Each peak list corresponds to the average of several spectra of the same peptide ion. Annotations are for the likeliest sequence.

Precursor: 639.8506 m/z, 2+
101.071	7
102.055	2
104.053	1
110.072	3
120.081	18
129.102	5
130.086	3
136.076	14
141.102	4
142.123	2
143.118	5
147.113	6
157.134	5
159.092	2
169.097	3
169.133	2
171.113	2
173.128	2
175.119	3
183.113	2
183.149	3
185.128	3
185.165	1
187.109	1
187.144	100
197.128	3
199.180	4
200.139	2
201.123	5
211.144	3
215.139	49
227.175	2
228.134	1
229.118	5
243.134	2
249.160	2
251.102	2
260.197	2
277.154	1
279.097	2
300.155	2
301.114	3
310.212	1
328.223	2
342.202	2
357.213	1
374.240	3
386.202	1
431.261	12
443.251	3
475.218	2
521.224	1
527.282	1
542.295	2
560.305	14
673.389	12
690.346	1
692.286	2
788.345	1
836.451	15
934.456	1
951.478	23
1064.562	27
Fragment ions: 147.113 (y1); 260.197 (y2); 374.240 (y3); 431.261 (y4); 560.305 (y5); 673.389 (y6); 836.451 (y7); 951.478 (y8); 1064.562 (y9); 215.139 (b2); 328.223 (b3); 443.251 (b4); 129.102 (y1-H2O); 130.086 (y1-NH3); 357.213 (y3-NH3); 542.295 (y5-H2O); 934.456 (y8-NH3); 197.128 (b2-H2O); 310.212 (b3-H2O); 187.144 (a2); 199.180 (int. LL-CO); 200.139 (int. NI-CO); 201.123 (int. LD-CO); 227.175 (int. LL); 228.134 (int. NI); 229.118 (int. LD); 243.134 (int. IE); 249.160 (int. YI-CO); 251.102 (int. DY-CO); 277.154 (int. YI); 279.097 (int. DY); 300.155 (int. IEG); 301.114 (int. EGN); 342.202 (int. LLD); 521.224 (int. DYIE); 102.055 (imm(E)); 136.076 (imm(Y))
Proposed sequence: TLLDYIEGNIK, near certain
Mods: none
Calculated monoisotopic mass: 1277.6867 Da
Backbone bonds with an ion: 9 of 10

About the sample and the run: Species of origin: Escherichia coli. The spectra were recorded with HCD fragmentation.